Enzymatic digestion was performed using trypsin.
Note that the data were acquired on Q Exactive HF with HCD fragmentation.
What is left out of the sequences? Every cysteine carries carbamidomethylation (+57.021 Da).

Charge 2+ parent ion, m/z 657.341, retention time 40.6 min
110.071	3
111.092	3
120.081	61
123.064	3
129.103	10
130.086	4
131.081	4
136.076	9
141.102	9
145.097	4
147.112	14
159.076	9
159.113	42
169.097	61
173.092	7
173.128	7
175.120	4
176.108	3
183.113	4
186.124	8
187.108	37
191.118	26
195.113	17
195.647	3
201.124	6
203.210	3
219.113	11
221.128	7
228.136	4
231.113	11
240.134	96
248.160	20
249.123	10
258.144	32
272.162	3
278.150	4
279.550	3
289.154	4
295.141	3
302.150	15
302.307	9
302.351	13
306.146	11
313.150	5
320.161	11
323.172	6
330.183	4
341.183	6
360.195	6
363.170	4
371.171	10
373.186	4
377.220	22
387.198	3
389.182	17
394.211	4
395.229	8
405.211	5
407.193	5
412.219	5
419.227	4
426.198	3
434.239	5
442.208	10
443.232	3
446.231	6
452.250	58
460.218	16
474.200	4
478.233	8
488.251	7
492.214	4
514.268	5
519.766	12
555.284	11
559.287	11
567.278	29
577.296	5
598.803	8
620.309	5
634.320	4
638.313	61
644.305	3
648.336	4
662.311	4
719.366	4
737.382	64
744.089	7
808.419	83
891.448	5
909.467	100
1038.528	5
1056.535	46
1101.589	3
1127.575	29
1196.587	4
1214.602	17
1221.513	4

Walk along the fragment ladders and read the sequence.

The uncharged mass of the precursor at m/z 657.341 (2+) is 1312.667 Da.

y ladder from the C-terminus, baseline water + proton = 19.018:
y1 147.112: +128.094 = K
y2 248.160: +101.048 = T
y3 395.229: +147.069 = F
y4 452.250: +57.021 = G
y5 567.278: +115.028 = D
y6 638.313: +71.035 = A
y7 737.382: +99.069 = V
y8 808.419: +71.037 = A
y9 909.467: +101.048 = T
y10 1056.535: +147.068 = F
y11 1127.575: +71.040 = A
y12 1214.602: +87.027 = S
The gap from the last y ion to the whole peptide (MH+) is 99.07, which corresponds to V

Start at 1.007 (a proton) and follow the b series from the N-terminus:
b2 187.108: +186.101 = a mass that would fit S + V
b3 258.144: +71.036 = A
b4 405.211: +147.067 = F
b6 577.296: +172.085 = a mass that would fit A + T

VSAFTAVADGFTK matches; calculated mass 1312.666 Da.

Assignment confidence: very strong
Ions assigned:
| m/z | ion |
|---|---|
| 147.112 | y1 +K |
| 248.160 | y2 +T |
| 395.229 | y3 +F |
| 452.250 | y4 +G |
| 567.278 | y5 +D |
| 638.313 | y6 +A |
| 737.382 | y7 +V |
| 808.419 | y8 +A |
| 909.467 | y9 +T |
| 1056.535 | y10 +F |
| 1127.575 | y11 +A |
| 1214.602 | y12 +S |
| 187.108 | b2 +VS |
| 258.144 | b3 +A |
| 405.211 | b4 +F |
| 577.296 | b6 +TA |
| 129.103 | y1-H2O |
| 130.086 | y1-NH3 |
| 377.220 | y3-H2O |
| 434.239 | y4-H2O |
| 620.309 | y6-H2O |
| 719.366 | y7-H2O |
| 891.448 | y9-H2O |
| 446.231 | y9-H2O^2+ |
| 1038.528 | y10-H2O |
| 519.766 | y10-H2O^2+ |
| 555.284 | y11-H2O^2+ |
| 1196.587 | y12-H2O |
| 598.803 | y12-H2O^2+ |
| 169.097 | b2-H2O |
| 240.134 | b3-H2O |
| 488.251 | b5-H2O |
| 559.287 | b6-H2O |
| 159.113 | a2 |
| 648.336 | precursor-H2O^2+ |
| 131.081 | SA-CO internal |
| 145.097 | TA-CO internal |
| 159.076 | SA internal |
| 173.092 | TA internal |
| 191.118 | AF-CO internal |
| 219.113 | AF internal |
| 221.128 | FT-CO internal |
| 231.113 | FT-H2O internal |
| 249.123 | FT internal |
| 272.162 | TAV internal |
| 302.150 | AFT-H2O internal |
| 306.146 | SAF internal |
| 320.161 | AFT internal |
| 407.193 | SAFT internal |
| 419.227 | FTAV internal |
| 120.081 | imm F |